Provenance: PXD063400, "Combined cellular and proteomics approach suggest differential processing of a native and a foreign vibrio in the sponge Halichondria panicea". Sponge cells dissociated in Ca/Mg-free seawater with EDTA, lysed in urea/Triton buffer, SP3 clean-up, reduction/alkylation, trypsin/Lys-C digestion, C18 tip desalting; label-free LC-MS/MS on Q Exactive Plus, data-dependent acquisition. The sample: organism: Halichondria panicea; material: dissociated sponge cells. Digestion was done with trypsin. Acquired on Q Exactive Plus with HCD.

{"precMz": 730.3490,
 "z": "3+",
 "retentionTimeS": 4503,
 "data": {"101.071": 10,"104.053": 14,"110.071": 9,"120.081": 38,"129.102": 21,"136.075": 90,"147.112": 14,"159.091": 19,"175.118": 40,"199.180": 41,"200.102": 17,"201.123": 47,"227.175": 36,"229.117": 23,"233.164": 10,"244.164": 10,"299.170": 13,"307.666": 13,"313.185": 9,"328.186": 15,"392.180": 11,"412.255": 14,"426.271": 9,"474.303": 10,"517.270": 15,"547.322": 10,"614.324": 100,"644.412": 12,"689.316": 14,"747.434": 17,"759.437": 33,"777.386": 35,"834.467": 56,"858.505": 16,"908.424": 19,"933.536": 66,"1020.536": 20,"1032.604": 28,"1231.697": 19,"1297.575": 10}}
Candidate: DLYANTVLSGGSTM(ox)FPGLGDR isolated at M+2 (low); or DLYAN(deam)TVLSGGSTM(ox)FPGLGDR isolated at M+1 (low)
The 1 Da shift has two readings: isotope or deamidation.
Observed mass: 2188.025 Da (M+2 peak)
Peak annotations for the leading candidate: 614.324 -> y6+ | 136.075 -> immonium Y | 201.123 -> a2+ | 175.118 -> y1+ | 120.081 -> immonium F | 229.117 -> b2+ | 908.424 -> y8+ | 517.270 -> y5+ | 104.053 -> immonium M | 307.666 -> y6++ | 392.180 -> b3+ | 1297.575 -> y13+